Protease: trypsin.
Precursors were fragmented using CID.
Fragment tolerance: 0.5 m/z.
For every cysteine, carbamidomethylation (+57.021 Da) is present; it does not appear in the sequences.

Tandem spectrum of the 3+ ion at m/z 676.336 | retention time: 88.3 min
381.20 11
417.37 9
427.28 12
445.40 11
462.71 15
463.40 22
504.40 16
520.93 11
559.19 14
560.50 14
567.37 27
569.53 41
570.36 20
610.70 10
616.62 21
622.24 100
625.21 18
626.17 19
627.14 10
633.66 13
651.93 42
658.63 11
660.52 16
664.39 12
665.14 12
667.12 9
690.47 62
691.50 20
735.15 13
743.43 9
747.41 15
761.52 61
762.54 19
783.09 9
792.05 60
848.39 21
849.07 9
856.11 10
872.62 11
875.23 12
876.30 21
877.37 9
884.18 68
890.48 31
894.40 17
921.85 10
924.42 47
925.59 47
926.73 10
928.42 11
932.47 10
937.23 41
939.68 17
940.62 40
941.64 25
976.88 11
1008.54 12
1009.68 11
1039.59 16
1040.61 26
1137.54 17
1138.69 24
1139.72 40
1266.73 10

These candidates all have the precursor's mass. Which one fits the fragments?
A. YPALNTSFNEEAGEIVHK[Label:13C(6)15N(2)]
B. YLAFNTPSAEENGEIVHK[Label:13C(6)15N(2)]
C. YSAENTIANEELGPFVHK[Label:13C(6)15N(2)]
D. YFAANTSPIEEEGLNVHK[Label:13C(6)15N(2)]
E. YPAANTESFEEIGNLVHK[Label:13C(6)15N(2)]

The peptide is YPALNTSFNEEAGEIVHK[Label:13C(6)15N(2)] (A).

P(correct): 99%
Interpreted peaks: 427.28 is b4-18, 445.40 is b4, 504.40 is y4, 559.19 is b5, 567.37 is y10(2+), 569.53 is b10(2+), 622.24 is y17(3+), 633.66 is y5 or b11(2+), 660.52 is b6 or b12-18(2+), 690.47 is y6, 691.50 is y6+i, 735.15 is y13(2+), 743.43 is y7-18, 747.41 is b7, 761.52 is y7, 792.05 is y14(2+), 848.39 is y15(2+), 872.62 is y8-18, 884.18 is y16(2+), 890.48 is y8, 894.40 is b8, 932.47 is y17(2+), 937.23 is b17(2+), 1008.54 is b9, 1137.54 is b10, 1266.73 is b11